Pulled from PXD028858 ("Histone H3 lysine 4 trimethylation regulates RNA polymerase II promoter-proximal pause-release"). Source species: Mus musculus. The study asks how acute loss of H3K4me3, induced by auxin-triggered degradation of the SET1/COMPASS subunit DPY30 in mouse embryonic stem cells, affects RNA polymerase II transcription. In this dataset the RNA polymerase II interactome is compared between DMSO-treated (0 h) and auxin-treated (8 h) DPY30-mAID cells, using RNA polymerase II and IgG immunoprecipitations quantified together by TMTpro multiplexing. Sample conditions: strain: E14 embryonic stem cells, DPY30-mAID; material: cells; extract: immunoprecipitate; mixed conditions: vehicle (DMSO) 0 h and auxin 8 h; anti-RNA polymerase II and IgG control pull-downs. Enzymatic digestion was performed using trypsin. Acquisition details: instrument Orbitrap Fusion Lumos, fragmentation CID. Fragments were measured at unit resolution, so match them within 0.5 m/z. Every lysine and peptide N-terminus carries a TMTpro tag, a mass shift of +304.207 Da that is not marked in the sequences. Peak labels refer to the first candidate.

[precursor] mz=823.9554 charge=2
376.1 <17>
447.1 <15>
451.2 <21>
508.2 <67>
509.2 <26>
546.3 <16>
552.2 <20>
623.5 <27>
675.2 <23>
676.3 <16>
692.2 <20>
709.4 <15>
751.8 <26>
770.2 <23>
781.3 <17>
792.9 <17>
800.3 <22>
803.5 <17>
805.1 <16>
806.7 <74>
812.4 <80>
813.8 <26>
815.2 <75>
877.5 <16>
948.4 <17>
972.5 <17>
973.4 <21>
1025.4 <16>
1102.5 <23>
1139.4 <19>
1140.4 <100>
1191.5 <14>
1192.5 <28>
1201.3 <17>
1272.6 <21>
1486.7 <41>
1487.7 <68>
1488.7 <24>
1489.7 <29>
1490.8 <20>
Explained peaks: 451.2 y1, 508.2 y2, 770.2 y4, 972.5 y5, 376.1 b1, 447.1 b2, 546.3 b3, 675.2 b4, 877.5 b5, 1139.4 b7, 815.2 precursor-H2O++, 509.2 y2 M+1
Best match: AAVEW(ox)FDGK - very likely
PTMs: oxidation on W5; Formula: C64[13C]14H117N13[15N]4O21; Theoretical neutral mass: 1645.8961 Da; Precursor mass error: +0.1 ppm; Explained intensity: 29%; Cleavages seen: 7 of 8; Protein match: RNA-binding protein EWS (Ewsr1, Q61545); Protein positions: 424-432; Organism: Mus musculus; Residues the ladder does not order: F6-D7